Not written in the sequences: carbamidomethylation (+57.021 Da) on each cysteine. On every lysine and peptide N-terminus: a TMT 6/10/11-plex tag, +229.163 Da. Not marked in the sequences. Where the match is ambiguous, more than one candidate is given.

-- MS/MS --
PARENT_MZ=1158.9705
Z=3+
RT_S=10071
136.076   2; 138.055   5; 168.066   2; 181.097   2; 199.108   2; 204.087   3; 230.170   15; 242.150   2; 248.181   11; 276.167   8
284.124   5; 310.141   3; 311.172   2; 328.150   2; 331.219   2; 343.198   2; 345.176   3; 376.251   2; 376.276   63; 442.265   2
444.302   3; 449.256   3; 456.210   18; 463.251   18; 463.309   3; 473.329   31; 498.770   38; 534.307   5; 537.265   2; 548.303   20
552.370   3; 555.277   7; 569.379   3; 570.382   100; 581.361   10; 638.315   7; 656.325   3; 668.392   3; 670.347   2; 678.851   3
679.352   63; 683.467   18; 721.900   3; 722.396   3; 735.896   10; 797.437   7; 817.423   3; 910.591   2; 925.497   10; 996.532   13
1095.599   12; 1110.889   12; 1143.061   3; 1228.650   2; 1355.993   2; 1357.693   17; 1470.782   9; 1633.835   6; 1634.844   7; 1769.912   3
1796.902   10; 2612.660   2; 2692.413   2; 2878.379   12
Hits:
* TIHSEQAVFDIYYPTEQVTIQVLPPK - 99%
Precursor error: +1.3 ppm
Assignments:
376.276: y1
473.329: y2
570.382: y3
683.467: y4
910.591: y6
331.219: b1
444.302: b2
581.361: b3
668.392: b4
797.437: b5
925.497: b6
463.251: b6^2
996.532: b7
498.770: b7^2
1095.599: b8
548.303: b8^2
1357.693: b10
679.352: b10^2
1470.782: b11
735.896: b11^2
1633.835: b12
817.423: b12^2
1796.902: b13
552.370: y3-18
670.347: b10-18^2
181.097: internal PT-18
199.108: internal PT
242.150: internal IQ
310.141: internal PTE-18
328.150: internal PTE
343.198: internal TIQ
442.265: internal QVTI
456.210: internal PTEQ
555.277: internal PTEQV
656.325: internal PTEQVT
136.076: imm Y
230.170: tag ion
1634.844: b12 isotope

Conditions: Taxonomy: Homo sapiens. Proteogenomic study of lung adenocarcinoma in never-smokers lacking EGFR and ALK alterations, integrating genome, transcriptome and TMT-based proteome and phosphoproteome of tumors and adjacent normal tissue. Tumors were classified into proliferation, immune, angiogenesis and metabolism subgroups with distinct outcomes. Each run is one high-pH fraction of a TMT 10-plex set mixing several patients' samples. Sample details: material: lung tissue; clinical group: never-smoker lung adenocarcinoma without EGFR or ALK alteration; extract: tryptic peptides, high-pH reversed-phase fraction, global proteome; fraction: 23. Digestion: trypsin. Which instrument and fragmentation? Q Exactive and HCD.